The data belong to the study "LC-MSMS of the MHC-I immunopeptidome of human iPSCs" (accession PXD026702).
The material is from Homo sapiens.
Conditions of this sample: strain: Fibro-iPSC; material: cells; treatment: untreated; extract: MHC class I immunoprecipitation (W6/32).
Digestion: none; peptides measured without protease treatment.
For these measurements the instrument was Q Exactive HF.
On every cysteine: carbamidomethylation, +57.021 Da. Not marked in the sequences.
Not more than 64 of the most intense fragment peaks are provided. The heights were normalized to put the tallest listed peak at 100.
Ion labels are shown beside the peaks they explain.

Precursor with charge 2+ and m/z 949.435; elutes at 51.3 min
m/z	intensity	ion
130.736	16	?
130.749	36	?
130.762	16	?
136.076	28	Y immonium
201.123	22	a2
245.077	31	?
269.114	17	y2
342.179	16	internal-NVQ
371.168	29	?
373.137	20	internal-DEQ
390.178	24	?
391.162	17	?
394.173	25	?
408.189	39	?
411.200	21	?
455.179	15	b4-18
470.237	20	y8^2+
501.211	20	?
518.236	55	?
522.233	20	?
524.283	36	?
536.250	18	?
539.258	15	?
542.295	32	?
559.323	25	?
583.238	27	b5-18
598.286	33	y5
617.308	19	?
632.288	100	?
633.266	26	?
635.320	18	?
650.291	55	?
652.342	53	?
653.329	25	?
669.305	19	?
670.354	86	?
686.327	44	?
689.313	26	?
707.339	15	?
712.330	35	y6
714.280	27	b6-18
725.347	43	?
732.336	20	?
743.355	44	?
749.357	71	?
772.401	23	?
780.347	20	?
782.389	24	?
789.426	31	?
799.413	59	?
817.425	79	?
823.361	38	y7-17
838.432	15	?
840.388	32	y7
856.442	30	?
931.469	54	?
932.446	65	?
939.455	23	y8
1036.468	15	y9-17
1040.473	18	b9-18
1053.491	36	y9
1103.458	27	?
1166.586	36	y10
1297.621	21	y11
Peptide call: EVDEQMLNVQNKNSSY
Conf.: 99%
Runners-up: none close
PTMs: none
Share of listed intensity explained: 23%
Bonds covered: 8 of 15
Order taken from the database: E1-Q5, K12-S14, S15-Y16